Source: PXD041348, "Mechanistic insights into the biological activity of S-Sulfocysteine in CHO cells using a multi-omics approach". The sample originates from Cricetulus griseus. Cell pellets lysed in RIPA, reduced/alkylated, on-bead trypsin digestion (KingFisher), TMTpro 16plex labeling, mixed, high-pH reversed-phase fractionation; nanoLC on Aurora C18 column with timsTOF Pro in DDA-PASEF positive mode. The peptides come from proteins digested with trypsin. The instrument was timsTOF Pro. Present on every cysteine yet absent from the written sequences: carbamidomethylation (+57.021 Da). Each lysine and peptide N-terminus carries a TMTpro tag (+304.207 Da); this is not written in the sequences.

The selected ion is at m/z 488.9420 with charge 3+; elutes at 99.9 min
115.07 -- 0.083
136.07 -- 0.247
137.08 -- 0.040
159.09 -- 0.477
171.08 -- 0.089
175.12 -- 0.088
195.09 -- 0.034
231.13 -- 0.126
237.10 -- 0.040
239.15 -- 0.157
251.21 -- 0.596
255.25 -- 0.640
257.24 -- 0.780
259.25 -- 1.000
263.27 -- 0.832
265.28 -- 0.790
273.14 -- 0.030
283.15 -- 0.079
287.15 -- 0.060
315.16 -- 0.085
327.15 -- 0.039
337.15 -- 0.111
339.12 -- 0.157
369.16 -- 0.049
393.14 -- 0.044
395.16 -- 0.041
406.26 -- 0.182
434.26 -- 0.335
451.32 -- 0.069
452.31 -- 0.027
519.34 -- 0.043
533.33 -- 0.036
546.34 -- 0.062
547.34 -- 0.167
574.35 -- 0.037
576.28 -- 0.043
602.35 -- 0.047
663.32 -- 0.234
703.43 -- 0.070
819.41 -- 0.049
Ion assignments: imm. W = 159.09, a1 = 406.26, b1 = 434.26, a2 = 519.34, b2 = 547.34, y4 = 576.28, y5 = 663.32, b4 = 703.43, y7 = 819.41
Possible peptides:
1. EIVGVSTNWR | very high
Modified residues: only the fixed ones
Formula: C59[13C]7H106N16[15N]2O19
Calculated mass: 1463.8057 Da
Precursor mass error: -1.1 ppm
Share of listed intensity explained: 20%
Bond coverage: 6 of 9
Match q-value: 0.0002
Measured neutral mass: 1463.804 Da
Stretches of unproven order: T7-R10